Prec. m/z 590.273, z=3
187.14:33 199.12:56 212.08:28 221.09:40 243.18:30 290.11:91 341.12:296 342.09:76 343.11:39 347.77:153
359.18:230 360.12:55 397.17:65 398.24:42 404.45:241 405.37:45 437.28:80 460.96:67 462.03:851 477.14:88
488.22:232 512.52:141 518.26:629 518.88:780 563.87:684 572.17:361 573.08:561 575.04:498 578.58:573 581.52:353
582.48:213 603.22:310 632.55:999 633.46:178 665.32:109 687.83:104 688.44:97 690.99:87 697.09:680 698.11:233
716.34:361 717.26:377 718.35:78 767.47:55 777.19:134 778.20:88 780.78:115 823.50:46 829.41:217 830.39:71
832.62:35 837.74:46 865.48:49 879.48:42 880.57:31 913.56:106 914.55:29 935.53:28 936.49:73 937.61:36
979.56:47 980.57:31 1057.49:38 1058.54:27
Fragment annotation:
290.11  y2
437.28  y3
347.77  y5++
404.45  y6++
462.03  y7++
518.26  y8++
575.04  y9++
632.55  y10++
697.09  y11++
777.19  y12++
687.83  y11-H2O++
199.12  b2-H2O
359.18  b3-H2O
488.22  b4-H2O
603.22  b5-H2O
716.34  b6-H2O
829.41  b7-H2O
1057.49  b9-H2O
360.12  b3-H2O M+1
830.39  b7-H2O M+1
1058.54  b9-H2O M+1
Best hit: ESC[Carbamidomethyl]EDILDLKEFDR [0.99]
Mods: carbamidomethylation on C3; Elemental formula: C74H117N19O29S; Calculated monoisotopic mass: 1767.7985 Da; Intensity explained: 48%; Backbone bonds with an ion: 10 of 13; Precursor neutral mass: 1767.797 Da

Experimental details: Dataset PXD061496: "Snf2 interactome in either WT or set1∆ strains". Derived from Saccharomyces cerevisiae. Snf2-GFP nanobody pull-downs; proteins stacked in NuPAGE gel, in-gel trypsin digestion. Recorded for this sample: material: Snf2-GFP affinity purification; extract: GFP nanobody pull-down, in-gel trypsin digest. Protein cleavage by trypsin. The data come from Orbitrap Fusion. MS2 resolution: low (0.5 m/z tolerance).